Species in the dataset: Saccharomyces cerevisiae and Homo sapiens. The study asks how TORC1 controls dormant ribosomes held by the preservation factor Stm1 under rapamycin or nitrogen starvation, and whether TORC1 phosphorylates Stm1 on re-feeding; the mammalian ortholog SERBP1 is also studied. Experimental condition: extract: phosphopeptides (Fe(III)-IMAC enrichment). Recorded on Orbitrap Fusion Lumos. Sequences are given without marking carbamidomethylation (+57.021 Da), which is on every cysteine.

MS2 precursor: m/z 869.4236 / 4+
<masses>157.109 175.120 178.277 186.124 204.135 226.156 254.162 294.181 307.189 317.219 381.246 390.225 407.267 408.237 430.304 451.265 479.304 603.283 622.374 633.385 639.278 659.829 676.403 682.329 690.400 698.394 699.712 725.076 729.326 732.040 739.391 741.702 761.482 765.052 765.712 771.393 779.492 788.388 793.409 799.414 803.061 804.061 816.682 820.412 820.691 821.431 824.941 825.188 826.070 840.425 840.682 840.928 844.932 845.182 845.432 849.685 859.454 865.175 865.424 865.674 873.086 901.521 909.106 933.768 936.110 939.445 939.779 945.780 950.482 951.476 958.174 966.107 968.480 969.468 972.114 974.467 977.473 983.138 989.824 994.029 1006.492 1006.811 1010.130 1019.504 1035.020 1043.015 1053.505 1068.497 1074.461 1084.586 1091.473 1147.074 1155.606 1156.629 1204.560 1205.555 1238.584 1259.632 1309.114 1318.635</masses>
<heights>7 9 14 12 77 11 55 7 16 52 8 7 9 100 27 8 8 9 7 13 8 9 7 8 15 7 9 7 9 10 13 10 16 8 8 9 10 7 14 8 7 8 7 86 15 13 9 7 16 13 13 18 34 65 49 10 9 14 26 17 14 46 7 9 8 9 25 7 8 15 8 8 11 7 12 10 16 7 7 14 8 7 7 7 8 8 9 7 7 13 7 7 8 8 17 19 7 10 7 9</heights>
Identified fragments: 204.135 is y(2) | 317.219 is y(3) | 430.304 is y(4) | 901.521 is y(8) | 451.265 is y(8)²⁺ | 1068.497 is y(9) | 788.388 is y(21)³⁺ | 254.162 is b(2) | 603.283 is b(5) | 859.454 is b(7) | 739.391 is b(13)²⁺ | 1043.015 is b(19)²⁺ | 1147.074 is b(21)²⁺ | 765.052 is b(21)³⁺ | 803.061 is b(22)³⁺ | 1053.505 is b(28)³⁺ | 186.124 is y(2)-H2O | 1084.586 is y(10)-H3PO4 | 1155.606 is y(11)-H3PO4 | 950.482 is y(18)-H3PO4²⁺ | 1259.632 is y(24)-H3PO4²⁺ | 307.189 is b(3)-H2O | 408.237 is b(4)-H3PO4 | 633.385 is b(6)-H3PO4 | 761.482 is b(7)-H3PO4 | 381.246 is b(7)-H3PO4²⁺ | 479.304 is b(9)-H3PO4²⁺ | 690.400 is b(13)-H3PO4²⁺ | 994.029 is b(19)-H3PO4²⁺ | 1238.584 is b(23)-H3PO4²⁺ | 844.932 is prec-H3PO4⁴⁺ | 865.175 is prec-NH3⁴⁺ | 226.156 is internal PK | 698.394 is internal PCTIII | 845.182 is prec-H3PO4⁴⁺ iso1 | 845.432 is prec-H3PO4⁴⁺ iso2 | 865.424 is prec-NH3⁴⁺ iso1 | 865.674 is prec-NH3⁴⁺ iso2 | 1156.629 is y(11)-H3PO4 iso1
Candidates:
* RPAT[+79.9663]PKKPVGEVHSQFSTGHANS[+79.9663]PCTIIIGK, very strong
Mods: phosphorylation on T4 and phosphorylation on S23
Formula: C145H238N44O49P2S
Mass error: -0.8 ppm
Bonds covered: 12 of 30
Measured neutral mass: 3473.665 Da
Order not fixed by the main ion series: R1-P2, A3-P5, P8-G10, E11-H13, S14-G19, H20-A21, P24-I27, G30-K31